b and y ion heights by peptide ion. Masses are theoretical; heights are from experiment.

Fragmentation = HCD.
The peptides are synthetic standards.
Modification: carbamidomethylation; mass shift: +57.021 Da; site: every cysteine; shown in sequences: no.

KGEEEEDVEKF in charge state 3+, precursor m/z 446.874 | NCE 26
166.086:27 y1
186.124:8 b2
261.650:26 y4(2+)
287.129:3 b5(2+)
294.181:43 y2
315.166:13 b3
319.163:14 y5(2+)
351.651:6 b6(2+)
383.685:2 y6(2+)
409.164:8 b7(2+)
423.224:97 y3
444.209:48 b4
522.292:58 y4
573.251:100 b5
637.319:89 y5
702.294:33 b6
766.362:16 y6
817.321:66 b7
916.389:5 b8
1045.432:4 b9

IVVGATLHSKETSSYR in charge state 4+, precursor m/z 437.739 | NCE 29
175.119:7 y1
213.160:18 b2
307.151:1 y5(2+)
338.182:2 y2
403.207:2 y10(3+)
425.214:3 y3
436.890:2 y11(3+)
460.569:3 y12(3+)
479.235:4 y8(2+)
479.576:12 y13(3+)
512.246:7 y4
512.599:11 y14(3+)
545.621:1 y15(3+)
547.765:22 y9(2+)
604.307:9 y10(2+)
613.294:6 y5
654.831:13 y11(2+)
690.349:18 y12(2+)
718.860:100 y13(2+)
742.337:7 y6
768.394:7 y14(2+)
870.432:4 y7
957.464:13 y8
1094.522:6 y9

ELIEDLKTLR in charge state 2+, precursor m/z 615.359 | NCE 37
175.119:22 y1
243.134:49 b2
288.203:5 y2
315.719:4 y5(2+)
356.218:3 b3
373.232:6 y6(2+)
389.251:24 y3
437.753:8 y7(2+)
494.295:16 y8(2+)
517.346:23 y4
550.837:4 y9(2+)
630.430:49 y5
745.457:56 y6
874.499:100 y7
987.583:58 y8
1100.667:2 y9

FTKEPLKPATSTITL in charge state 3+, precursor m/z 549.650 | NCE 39
132.102:74 y1
233.150:100 y2
249.123:16 b2
377.218:12 b3
506.261:60 b4
506.795:1 b9(2+)
557.319:3 b10(2+)
600.835:2 b11(2+)
603.314:4 b5
651.359:3 b12(2+)
716.398:10 b6
750.438:2 y14(2+)
844.493:7 b7
1012.583:3 b9
1301.710:3 b12

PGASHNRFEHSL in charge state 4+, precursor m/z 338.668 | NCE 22
110.071:44 immonium H
132.102:26 y1
155.081:6 b2
219.134:34 y2
225.608:14 b5(2+)
376.184:7 y9(3+)
378.513:100 b10(3+)
399.863:7 y10(3+)
407.523:66 b11(3+)
418.871:84 y11(3+)
434.215:9 b8(2+)
450.210:6 b5
451.728:30 y7(2+)
485.235:5 y4
498.736:69 b9(2+)
520.257:14 y8(2+)
563.773:29 y9(2+)
567.265:20 b10(2+)

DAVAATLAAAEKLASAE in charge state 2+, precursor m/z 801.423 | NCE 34
148.060:53 y1
187.071:48 b2
219.098:43 y2
286.140:100 b3
306.130:17 y3
357.177:61 b4
377.167:7 y4
490.251:5 y5
529.262:27 b6
556.801:4 b12(2+)
618.346:31 y6
642.346:14 b7
713.383:22 b8
747.388:22 y7
784.420:15 b9
818.425:30 y8
855.457:11 b10
889.463:35 y9
960.500:44 y10
984.500:7 b11
1073.584:13 y11
1112.595:2 b12
1174.631:14 y12
1225.679:13 b13
1245.668:9 y13
1296.716:9 b14
1316.706:6 y14
1383.748:1 b15

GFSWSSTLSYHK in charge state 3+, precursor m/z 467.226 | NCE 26
147.113:7 y1
205.097:31 b2
267.637:4 y4(2+)
284.172:13 y2
292.129:7 b3
324.179:4 y5(2+)
374.703:4 y6(2+)
418.219:6 y7(2+)
447.235:9 y3
461.735:25 y8(2+)
534.267:43 y4
554.775:23 y9(2+)
598.291:70 y10(2+)
647.351:23 y5
748.399:17 y6
835.431:29 y7
922.463:100 y8

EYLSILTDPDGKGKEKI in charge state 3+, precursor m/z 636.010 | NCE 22
293.113:20 b2
380.240:2 y7(2+)
406.197:6 b3
486.280:18 y9(2+)
493.229:3 b4
543.793:10 y10(2+)
594.317:39 y11(2+)
606.313:2 b5
650.859:100 y12(2+)
707.401:32 y13(2+)
719.397:1 b6
750.917:68 y14(2+)
759.472:1 y7
807.459:31 y15(2+)
887.965:1 b16(2+)
888.991:1 y16(2+)
971.552:2 y9